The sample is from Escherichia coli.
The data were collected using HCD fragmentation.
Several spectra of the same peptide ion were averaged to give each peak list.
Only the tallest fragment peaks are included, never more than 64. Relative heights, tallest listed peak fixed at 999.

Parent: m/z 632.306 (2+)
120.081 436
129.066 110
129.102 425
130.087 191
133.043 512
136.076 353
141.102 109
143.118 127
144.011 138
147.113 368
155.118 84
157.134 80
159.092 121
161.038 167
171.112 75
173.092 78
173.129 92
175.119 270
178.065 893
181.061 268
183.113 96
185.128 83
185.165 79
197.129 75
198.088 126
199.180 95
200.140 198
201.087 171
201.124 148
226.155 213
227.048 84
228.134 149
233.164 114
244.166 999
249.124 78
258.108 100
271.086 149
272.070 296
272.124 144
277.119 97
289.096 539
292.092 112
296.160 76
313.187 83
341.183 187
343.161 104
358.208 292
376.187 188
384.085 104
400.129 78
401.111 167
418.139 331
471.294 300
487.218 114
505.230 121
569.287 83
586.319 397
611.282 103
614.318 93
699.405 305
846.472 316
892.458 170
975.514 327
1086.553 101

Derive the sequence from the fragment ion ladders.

The precursor m/z of 632.306 at charge 2+ translates to a neutral mass of 1262.597 Da.

The y series goes from the C-terminus, and its starting value is water plus a proton (19.018):
y1 147.113: +128.095 = K
y2 244.166: +97.053 = P
y3 358.208: +114.042 = N
y4 471.294: +113.086 = L/I
y5 586.319: +115.025 = D
y6 699.405: +113.086 = L/I
y7 846.472: +147.067 = F
y8 975.514: +129.042 = E
What remains between the final y ion and the whole peptide (MH+)? 288.09 = an unresolved gap

b ladder as read from the N-terminus, with a proton (1.007) as the base:
b 289.096: +288.089 = an unresolved gap
b 418.139: +129.043 = E

The steps fix (288.089 Da)EFLDLNPK, where a mass stands for residues that they leave open. I and L are not distinguished.

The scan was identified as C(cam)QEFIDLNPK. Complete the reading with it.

C(cam)Q weighs 288.089, for the gap of 288.089.
Total: 1262.597 Da calculated, 1262.597 Da from the precursor.

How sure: very strong
Annotated peaks: 244.17 y2, 289.10 b2, 133.04 a1, 120.08 Imm-F, 129.10 y1-H2O, 586.32 y5, 147.11 y1, 418.14 b3, 975.51 y8, 846.47 y7, 699.41 y6, 471.29 y4, 272.07 b2-NH3, 358.21 y3, 226.16 y2-H2O, 200.14 LN-CO internal, 130.09 y1-NH3, 376.19 FID internal, 341.18 y3-NH3, 401.11 b3-NH3, 228.13 LN internal, 271.09 b2-H2O, 505.23 EFID internal, 343.16 DLN internal, 1086.55 y9-NH3, 258.11 QE internal, 277.12 EF internal, 400.13 b3-H2O, 249.12 EF-CO internal